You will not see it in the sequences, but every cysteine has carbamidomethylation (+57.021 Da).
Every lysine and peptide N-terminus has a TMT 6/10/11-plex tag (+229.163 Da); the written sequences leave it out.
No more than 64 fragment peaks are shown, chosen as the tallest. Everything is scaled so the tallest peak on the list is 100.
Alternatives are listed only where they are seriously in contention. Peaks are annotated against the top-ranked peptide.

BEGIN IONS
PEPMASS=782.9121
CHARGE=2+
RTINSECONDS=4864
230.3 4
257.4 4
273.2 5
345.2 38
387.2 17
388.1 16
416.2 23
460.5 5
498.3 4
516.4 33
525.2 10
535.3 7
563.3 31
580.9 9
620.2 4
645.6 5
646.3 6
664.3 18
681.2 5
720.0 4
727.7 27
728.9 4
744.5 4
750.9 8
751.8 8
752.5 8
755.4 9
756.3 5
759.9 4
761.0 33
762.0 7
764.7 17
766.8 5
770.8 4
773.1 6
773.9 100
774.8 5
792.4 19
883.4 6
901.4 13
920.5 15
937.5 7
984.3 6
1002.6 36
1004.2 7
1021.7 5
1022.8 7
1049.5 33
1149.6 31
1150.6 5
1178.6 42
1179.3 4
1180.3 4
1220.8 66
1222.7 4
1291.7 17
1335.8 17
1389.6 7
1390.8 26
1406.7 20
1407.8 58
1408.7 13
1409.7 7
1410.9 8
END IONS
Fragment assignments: 516.4 is y4+, 901.4 is y7+, 1002.6 is y8+, 1149.6 is y9+, 1220.8 is y10+, 345.2 is b1+, 416.2 is b2+, 563.3 is b3+, 664.3 is b4+, 792.4 is b5+, 920.5 is b6+, 1049.5 is b7+, 1178.6 is b8+, 1291.7 is b9+, 1390.8 is b10+, 498.3 is y4-H2O+, 755.4 is y6-H2O+, 883.4 is y7-H2O+, 646.3 is b4-H2O+, 535.3 is a3+, 387.2 is y3+ or y6++, 773.9 is precursor-H2O++
ID: DAFTQQEEIVR
Estimated probability: 99%
Mods: only the fixed ones | Chemical formula: C65[13C]4H110N17[15N]O23 | Theoretical neutral mass: 1563.8096 Da | Mass error: +0.0 ppm | Intensity explained: 60%

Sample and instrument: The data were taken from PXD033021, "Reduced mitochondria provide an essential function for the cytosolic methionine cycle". This sample is of Paratrimastix pyriformis origin. The proteins had been digested by trypsin. Precursors were fragmented using CID; instrument: Orbitrap Fusion. Fragment masses are of low resolution, good to about 0.5 m/z.